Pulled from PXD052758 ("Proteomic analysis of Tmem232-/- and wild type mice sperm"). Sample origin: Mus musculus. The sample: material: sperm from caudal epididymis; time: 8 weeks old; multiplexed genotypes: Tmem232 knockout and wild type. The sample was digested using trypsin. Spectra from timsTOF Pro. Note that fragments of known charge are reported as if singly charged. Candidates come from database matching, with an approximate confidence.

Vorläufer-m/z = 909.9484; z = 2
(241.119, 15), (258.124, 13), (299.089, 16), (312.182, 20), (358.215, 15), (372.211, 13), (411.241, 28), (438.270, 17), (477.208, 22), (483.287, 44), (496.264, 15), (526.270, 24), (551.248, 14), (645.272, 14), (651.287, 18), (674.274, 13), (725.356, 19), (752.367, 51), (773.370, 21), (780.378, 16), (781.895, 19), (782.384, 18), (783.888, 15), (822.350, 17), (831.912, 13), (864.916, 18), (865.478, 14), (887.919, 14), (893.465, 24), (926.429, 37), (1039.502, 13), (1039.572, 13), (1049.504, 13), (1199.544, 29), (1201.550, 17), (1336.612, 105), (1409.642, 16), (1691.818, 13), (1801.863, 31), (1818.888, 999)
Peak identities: 312.182 (y2); 411.241 (y3); 526.270 (y4); 752.367 (y6); 926.429 (y8); 1039.502 (y9); 1199.544 (y10); 1336.612 (y11); 725.356 (y12^2); 781.895 (y13^2); 483.287 (b5); 780.378 (b7); 893.465 (b8); 773.370 (y13-NH3^2); 1049.504 (b10-H2O); 1818.888 (parent)
Assignment: GAQLLHC(cam)LSSPEDVHR (almost certain)
Modified residues: carbamidomethylation on C7
Theoretical neutral mass: 1817.8843 Da
Precursor mass error: -1.1 ppm
Intensity explained: 79%
Bond coverage: 10 of 15
Protein: Zona pellucida sperm-binding protein 3 receptor (Zp3r, Q60736)
Residues: 523-538
Protein's organism: Mus musculus